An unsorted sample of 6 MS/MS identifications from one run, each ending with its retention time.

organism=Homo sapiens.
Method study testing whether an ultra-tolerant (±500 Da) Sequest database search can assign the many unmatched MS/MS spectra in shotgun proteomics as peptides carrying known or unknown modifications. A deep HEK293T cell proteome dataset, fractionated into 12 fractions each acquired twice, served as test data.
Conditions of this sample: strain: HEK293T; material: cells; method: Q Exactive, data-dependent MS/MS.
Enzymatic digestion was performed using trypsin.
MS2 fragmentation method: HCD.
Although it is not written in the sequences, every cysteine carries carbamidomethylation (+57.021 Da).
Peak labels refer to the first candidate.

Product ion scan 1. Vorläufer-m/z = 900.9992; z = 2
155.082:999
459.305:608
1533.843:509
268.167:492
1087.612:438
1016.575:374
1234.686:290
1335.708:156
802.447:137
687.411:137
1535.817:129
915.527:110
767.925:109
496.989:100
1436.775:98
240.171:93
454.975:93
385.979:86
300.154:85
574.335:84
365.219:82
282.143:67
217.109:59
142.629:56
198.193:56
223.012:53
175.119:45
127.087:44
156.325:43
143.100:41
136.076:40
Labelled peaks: {"y(4)+": 459.305, "y(5)+ +D": 574.335, "y(6)+ +I": 687.411, "y(7)+ +D": 802.447, "y(8)+ +L": 915.527, "y(9)+ +T": 1016.575, "y(10)+ +A": 1087.612, "y(11)+ +F": 1234.686, "y(13)+ +TT": 1436.775, "y(14)+ +P": 1533.843, "b(2)+ +PG": 155.082, "b(3)+ +L": 268.167, "b(4)+ +P": 365.219, "a(2)+": 127.087, "a(3)+": 240.171, "int PTT-H2O": 282.143, "int PTT": 300.154}
Likeliest peptide: PGLPTTFATLDIDGVRK (0.99)
RT (min): 190.7

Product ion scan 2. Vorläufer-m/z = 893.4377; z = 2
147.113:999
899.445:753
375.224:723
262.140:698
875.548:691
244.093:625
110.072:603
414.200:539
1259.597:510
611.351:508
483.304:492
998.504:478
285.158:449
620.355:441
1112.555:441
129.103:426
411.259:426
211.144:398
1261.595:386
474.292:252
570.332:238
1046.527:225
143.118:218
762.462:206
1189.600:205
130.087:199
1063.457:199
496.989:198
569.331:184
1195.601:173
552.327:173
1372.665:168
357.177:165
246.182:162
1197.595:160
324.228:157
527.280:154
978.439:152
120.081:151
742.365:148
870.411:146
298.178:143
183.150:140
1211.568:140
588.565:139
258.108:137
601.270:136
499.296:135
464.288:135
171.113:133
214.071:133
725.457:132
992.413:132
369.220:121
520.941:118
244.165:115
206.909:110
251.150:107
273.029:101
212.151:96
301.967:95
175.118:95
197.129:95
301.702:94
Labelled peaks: {"y(1)+ +K": 147.113, "y(2)+ +D": 262.140, "y(3)+ +L": 375.224, "y(4)+ +V": 474.292, "y(5)+ +H": 611.351, "y(7)+ +CQ": 899.445, "y(8)+ +V": 998.504, "y(9)+ +N": 1112.555, "y(10)+ +M[Oxidation]": 1259.597, "y(11)+ +L": 1372.665, "b(2)+ +GL": 171.113, "b(3)+ +N": 285.158, "b(4)+ +E": 414.200, "b(5)+ +L": 527.280, "y(1)-H2O+": 129.103, "y(1)-NH3+": 130.087, "y(12)-H2O++": 742.365, "b(8)-NH3+": 870.411, "a(2)+": 143.118, "int NE": 244.093, "int LNE": 357.177, "Imm-H": 110.072}
Likeliest peptide: GLNELM[Oxidation]NVCQHVLDK (0.99)
RT (min): 155.3

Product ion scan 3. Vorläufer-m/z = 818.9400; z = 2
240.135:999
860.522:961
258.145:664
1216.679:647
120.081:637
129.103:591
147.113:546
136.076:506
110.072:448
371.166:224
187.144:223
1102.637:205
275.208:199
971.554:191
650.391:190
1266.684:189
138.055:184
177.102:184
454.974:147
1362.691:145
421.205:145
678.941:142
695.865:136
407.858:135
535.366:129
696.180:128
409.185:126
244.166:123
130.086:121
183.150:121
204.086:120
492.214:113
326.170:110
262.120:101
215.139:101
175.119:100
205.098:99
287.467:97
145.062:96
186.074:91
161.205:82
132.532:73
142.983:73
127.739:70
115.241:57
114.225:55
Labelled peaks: {"y(1)+ +K": 147.113, "y(2)+ +K": 275.208, "y(4)+ +FL": 535.366, "y(5)+ +D": 650.391, "y(7)+ +PI": 860.522, "y(9)+ +NQ": 1102.637, "y(10)+ +N": 1216.679, "b(1)+ +[Carbamyl]-T": 145.062, "b(2)+ +L": 258.145, "b(3)+ +Y": 421.205, "b(11)+": 1362.691, "y(1)-H2O+": 129.103, "y(1)-NH3+": 130.086, "y(8)-NH3+": 971.554, "b(2)-H2O+": 240.135, "int PID": 326.170, "Imm-F": 120.081, "Imm-Y": 136.076}
Likeliest peptide: [Carbamyl]-TLYNNQPIDFLKK (0.99)
RT (min): 185.8

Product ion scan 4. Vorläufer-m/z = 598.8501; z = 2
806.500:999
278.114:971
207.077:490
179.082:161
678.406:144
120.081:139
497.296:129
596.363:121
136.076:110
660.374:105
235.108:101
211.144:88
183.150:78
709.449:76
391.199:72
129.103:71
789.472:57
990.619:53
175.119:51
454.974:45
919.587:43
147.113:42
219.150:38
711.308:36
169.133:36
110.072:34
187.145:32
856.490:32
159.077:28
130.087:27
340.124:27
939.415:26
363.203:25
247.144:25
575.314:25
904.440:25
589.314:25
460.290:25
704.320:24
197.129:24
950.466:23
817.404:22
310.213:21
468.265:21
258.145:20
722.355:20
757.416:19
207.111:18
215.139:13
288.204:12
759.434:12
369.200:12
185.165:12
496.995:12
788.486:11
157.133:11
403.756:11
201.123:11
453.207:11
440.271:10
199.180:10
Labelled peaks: {"y(1)+ +K": 147.113, "y(3)+ +HR": 440.271, "y(4)+ +G": 497.296, "y(5)+ +V": 596.363, "y(6)+ +L": 709.449, "y(7)+ +P": 806.500, "y(7)++": 403.756, "y(8)+ +L": 919.587, "y(8)++": 460.290, "y(9)+ +A": 990.619, "b(1)+ +[Carbamyl]-Y": 207.077, "b(2)+ +A": 278.114, "b(3)+ +L": 391.199, "b(7)+": 757.416, "y(1)-H2O+": 129.103, "y(1)-NH3+": 130.087, "y(7)-NH3+": 789.472, "a(1)+": 179.082, "a(3)+": 363.203, "int LP-CO": 183.150, "int LP": 211.144, "int PLV": 310.213, "Imm-H": 110.072, "Imm-Y": 136.076}
Likeliest peptide: [Carbamyl]-YALPLVGHRK (0.99)
RT (min): 126.3

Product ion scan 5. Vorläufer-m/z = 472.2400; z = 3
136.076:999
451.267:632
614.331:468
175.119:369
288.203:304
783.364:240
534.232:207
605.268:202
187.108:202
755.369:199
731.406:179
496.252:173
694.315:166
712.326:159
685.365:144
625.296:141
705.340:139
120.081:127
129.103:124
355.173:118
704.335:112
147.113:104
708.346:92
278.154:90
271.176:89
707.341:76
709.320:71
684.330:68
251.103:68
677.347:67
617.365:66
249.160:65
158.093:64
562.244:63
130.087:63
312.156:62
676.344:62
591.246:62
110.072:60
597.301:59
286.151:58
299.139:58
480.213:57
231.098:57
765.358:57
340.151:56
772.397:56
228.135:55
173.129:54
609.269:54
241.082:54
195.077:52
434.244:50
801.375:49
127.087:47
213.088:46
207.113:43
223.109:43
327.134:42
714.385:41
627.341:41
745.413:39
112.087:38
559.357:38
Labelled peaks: {"y(1)+ +R": 175.119, "y(2)+ +L": 288.203, "y(3)+ +Y": 451.267, "y(4)+ +Y": 614.331, "y(5)+ +A": 685.365, "y(6)+ +S": 772.397, "b(7)+": 801.375, "y(1)-NH3+": 158.093, "y(2)-NH3+": 271.176, "y(3)-NH3+": 434.244, "y(4)-NH3+": 597.301, "y(6)-NH3+": 755.369, "b(2)-H2O+": 241.082, "b(3)-H2O+": 340.151, "b(4)-H2O+": 496.252, "b(5)-H2O+": 625.296, "b(6)-H2O+": 712.326, "b(7)-H2O+": 783.364, "a(2)+": 231.098, "int RE": 286.151, "int YY-CO": 299.139, "int YY": 327.134, "Imm-R-NH3": 112.087, "Imm-Y": 136.076}
Likeliest peptide: EEVRESAYYLR (0.99)
RT (min): 81.4

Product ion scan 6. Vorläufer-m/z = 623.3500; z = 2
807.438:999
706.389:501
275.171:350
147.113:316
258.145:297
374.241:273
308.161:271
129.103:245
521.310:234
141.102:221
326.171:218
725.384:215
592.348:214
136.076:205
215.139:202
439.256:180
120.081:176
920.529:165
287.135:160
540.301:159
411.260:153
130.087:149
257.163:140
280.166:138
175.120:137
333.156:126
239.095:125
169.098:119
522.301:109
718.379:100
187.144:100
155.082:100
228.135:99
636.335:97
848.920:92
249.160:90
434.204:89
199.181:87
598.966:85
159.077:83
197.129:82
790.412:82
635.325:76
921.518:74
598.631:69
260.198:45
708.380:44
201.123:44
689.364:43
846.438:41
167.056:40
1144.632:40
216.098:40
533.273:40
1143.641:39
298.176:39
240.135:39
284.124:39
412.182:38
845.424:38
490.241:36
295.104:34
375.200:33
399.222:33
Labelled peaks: {"y(1)+ +K": 147.113, "y(2)+ +Q": 275.171, "y(3)+ +V": 374.241, "y(4)+ +F": 521.310, "y(5)+ +A": 592.348, "y(6)+ +N": 706.389, "y(7)+ +T": 807.438, "y(8)+ +L": 920.529, "b(3)+ +[Gln->pyro-Glu]-QTL": 326.171, "b(4)+ +L": 439.256, "b(5)+ +T": 540.301, "b(7)+ +NA": 725.384, "y(1)-H2O+": 129.103, "y(1)-NH3+": 130.087, "y(2)-H2O+": 257.163, "y(2)-NH3+": 258.145, "y(6)-NH3+": 689.364, "y(7)-NH3+": 790.412, "b(3)-H2O+": 308.161, "b(6)-H2O+": 636.335, "a(3)+": 298.176, "a(4)+": 411.260, "int TL-CO": 187.144, "int TL-H2O": 197.129, "int TL": 215.139, "int TN": 216.098, "int VQ": 228.135, "int TNA": 287.135, "int NAF": 333.156, "int FVQ": 375.200, "int TNAF": 434.204, "Imm-F": 120.081}
Likeliest peptide: [Gln->pyro-Glu]-QTLLTNAFVQK (0.99)
RT (min): 191.9